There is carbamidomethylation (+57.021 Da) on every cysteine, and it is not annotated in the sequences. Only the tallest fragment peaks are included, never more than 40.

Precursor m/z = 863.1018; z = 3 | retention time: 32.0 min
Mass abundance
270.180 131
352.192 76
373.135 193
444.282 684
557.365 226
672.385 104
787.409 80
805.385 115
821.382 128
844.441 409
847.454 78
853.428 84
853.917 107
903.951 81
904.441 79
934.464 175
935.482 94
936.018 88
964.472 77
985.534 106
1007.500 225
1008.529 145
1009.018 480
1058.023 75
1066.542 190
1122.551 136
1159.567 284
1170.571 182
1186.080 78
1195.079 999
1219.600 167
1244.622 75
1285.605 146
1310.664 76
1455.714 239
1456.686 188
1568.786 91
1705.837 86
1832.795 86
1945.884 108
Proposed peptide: VVAGEDPITHLGLDYYGDDLPLSK [99%]
Mass error: -0.7 ppm
Share of listed intensity explained: 74%
Backbone bonds with an ion: 17 of 23
Residues the ladder does not order: G4-E5, P7-I8, G12-L13, P21-K24
Fragment matches: b3 270.180, int. AGED 373.135, y4 444.282, y5 557.365, y6 672.385, y7 787.409, y8 844.441, y15²⁺ 853.428, y16²⁺ 903.951, y9 1007.500, y18²⁺ 1009.018, y19-NH3²⁺ 1058.023, y19²⁺ 1066.542, y20-NH3²⁺ 1122.551, y21²⁺ 1159.567, y10 1170.571, y22-H2O²⁺ 1186.080, y22²⁺ 1195.079, y23²⁺ 1244.622, y11 1285.605, y13 1455.714, y14 1568.786, y15 1705.837

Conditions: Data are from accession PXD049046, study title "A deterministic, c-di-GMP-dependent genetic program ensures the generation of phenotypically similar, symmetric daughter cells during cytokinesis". organism=Myxococcus xanthus. Experimental condition: material: cells; treatment: biotin 100 µM and cephalexin 35 µg/ml; time: 4 h; medium: 1% CTT liquid medium; extract: streptavidin enrichment of biotinylated proteins, on-bead tryptic digest. The peptides come from proteins digested with trypsin. Spectra from Orbitrap Exploris 480, fragmentation method HCD.